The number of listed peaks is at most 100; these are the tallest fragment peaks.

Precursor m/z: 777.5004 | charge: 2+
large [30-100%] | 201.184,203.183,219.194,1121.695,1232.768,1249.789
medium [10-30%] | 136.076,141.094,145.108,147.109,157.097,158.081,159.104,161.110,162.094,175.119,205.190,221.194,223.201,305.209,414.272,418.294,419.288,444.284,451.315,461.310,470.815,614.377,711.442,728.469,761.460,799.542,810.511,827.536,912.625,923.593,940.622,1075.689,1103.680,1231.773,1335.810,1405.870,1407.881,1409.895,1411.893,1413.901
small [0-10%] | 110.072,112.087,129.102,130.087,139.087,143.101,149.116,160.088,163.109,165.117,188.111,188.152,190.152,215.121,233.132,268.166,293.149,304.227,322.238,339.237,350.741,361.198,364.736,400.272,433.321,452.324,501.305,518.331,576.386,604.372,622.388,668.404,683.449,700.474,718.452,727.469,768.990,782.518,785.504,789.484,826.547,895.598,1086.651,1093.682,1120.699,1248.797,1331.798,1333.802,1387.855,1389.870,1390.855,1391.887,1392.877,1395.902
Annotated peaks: [(461.310, "b1"), (414.272, "b5²⁺"), (810.511, "b5-NH3"), (136.076, "Imm-Y"), (711.442, "b4-NH3"), (912.625, "a6"), (827.536, "b5"), (451.315, "y1"), (1075.689, "a7"), (799.542, "a5"), (305.209, "intact tag"), (923.593, "b6-NH3"), (470.815, "b6²⁺"), (940.622, "b6"), (614.377, "y2"), (1103.680, "b7"), (728.469, "b4"), (364.736, "b4²⁺"), (501.305, "b2-NH3"), (768.990, "precursor-NH3²⁺"), (700.474, "a4"), (727.469, "y3"), (1086.651, "b7-NH3"), (518.331, "b2"), (112.087, "Imm-R-NH3"), (1093.682, "y7"), (268.166, "GPL internal"), (433.321, "a1")]
Likeliest peptide: [+304.2054]-RGPLVIYK[+304.2054] (98%)
Molecular formula: C59[13C]14H124N18[15N]2O16
Calculated mass: 1552.9915 Da
Intensity explained: 31%
Backbone bonds with an ion: 6 of 7
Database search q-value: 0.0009
Order not shown by the fragments: P3-L4

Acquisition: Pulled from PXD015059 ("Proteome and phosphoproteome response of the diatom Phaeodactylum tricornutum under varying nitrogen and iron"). Organism of origin: Phaeodactylum tricornutum. Digest: trypsin. Analysis was carried out on LTQ Orbitrap Velos.